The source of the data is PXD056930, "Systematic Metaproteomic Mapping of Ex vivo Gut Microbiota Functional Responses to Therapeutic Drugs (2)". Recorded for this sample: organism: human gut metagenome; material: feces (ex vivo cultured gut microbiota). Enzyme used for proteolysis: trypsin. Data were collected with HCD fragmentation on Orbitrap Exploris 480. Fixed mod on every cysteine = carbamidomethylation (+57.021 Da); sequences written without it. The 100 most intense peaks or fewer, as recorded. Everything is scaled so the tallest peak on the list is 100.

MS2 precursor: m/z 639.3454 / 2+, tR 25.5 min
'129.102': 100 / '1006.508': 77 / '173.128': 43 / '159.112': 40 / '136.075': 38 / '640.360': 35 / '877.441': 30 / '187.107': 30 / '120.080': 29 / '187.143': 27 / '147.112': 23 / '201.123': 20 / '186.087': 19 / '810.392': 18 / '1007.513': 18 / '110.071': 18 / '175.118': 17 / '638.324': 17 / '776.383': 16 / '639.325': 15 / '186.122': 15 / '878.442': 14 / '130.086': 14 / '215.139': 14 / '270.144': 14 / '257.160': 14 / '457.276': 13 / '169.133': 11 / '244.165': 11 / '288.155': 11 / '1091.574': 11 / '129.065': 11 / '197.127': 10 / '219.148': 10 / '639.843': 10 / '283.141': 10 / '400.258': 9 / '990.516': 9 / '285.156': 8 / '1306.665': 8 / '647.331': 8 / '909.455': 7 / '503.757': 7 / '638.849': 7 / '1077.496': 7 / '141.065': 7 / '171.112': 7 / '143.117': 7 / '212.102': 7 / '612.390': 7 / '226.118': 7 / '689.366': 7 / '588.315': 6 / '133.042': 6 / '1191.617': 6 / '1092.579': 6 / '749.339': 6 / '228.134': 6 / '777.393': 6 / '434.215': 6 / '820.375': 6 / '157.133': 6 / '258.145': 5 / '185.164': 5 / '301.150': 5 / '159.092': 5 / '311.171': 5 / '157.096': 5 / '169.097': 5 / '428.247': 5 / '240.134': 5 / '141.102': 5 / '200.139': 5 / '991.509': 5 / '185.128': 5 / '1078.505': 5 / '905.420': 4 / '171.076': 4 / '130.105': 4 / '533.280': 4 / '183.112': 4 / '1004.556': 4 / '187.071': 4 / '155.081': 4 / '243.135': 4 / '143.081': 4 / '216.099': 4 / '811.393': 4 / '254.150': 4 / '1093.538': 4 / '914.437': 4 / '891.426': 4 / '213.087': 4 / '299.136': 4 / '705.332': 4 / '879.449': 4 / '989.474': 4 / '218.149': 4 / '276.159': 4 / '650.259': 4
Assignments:
- 129.102: y1-H2O
- 173.128: a2
- 877.441: y9
- 147.112: y1
- 201.123: b2
- 878.442: y9 isotope
- 130.086: y1-NH3
- 457.276: y5
- 400.258: y4
- 689.366: y7
- 588.315: y6
- 130.105: y1-H2O isotope
- 183.112: b2-H2O
- 879.449: y9 2nd isotope
Interpretation: SITVSTTMGPGVK
ID confidence: 98%
Modifications: none
Monoisotopic mass: 1276.6697 Da
Bonds covered: 7 of 12